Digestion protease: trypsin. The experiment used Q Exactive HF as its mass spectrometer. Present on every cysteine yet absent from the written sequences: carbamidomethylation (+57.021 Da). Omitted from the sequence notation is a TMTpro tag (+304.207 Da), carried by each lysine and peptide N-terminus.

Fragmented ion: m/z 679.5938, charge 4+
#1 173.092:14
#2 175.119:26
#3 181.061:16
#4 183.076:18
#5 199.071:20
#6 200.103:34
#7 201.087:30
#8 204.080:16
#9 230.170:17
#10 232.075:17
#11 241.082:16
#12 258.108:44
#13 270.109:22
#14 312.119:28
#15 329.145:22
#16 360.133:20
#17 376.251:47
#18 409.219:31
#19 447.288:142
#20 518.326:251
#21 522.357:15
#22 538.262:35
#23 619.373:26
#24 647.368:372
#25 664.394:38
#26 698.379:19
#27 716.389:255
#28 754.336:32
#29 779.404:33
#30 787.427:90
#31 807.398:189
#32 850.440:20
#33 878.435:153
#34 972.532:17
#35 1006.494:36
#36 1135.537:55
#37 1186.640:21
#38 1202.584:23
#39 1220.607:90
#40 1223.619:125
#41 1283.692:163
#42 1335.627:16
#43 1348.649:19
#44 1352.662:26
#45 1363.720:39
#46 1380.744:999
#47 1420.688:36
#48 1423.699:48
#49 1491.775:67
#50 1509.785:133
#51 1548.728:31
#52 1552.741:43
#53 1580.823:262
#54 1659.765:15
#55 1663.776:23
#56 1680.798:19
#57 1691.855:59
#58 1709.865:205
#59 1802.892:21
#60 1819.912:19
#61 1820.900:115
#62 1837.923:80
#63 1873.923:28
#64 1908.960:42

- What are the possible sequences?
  {"AAAECAQEAEPPKSEESFR": "very strong"}

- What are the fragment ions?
  173.092 [int AE-CO], 175.119 [y1], 183.076 [int AE-H2O], 200.103 [int AQ], 201.087 [int AE], 204.080 [int CA-CO], 232.075 [int CA], 258.108 [int QE], 329.145 [int AQE], 360.133 [int CAQ], 376.251 [b1], 409.219 [y3], 447.288 [b2], 518.326 [b3], 538.262 [y4], 619.373 [a4], 647.368 [b4], 754.336 [y6], 779.404 [a5], 807.398 [b5], 850.440 [a6], 878.435 [b6], 972.532 [int PPKSEE], 1006.494 [b7], 1135.537 [b8], 1186.640 [y7], 1283.692 [y8], 1335.627 [b10], 1363.720 [y9-NH3], 1380.744 [y9], 1491.775 [y10-H2O], 1509.785 [y10], 1580.823 [y11], 1691.855 [y12-H2O], 1709.865 [y12], 1819.912 [y13-H2O], 1820.900 [y13-NH3], 1837.923 [y13], 1908.960 [y14]

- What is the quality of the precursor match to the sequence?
  Theoretical m/z = 679.5939, thus error = -0.2 ppm.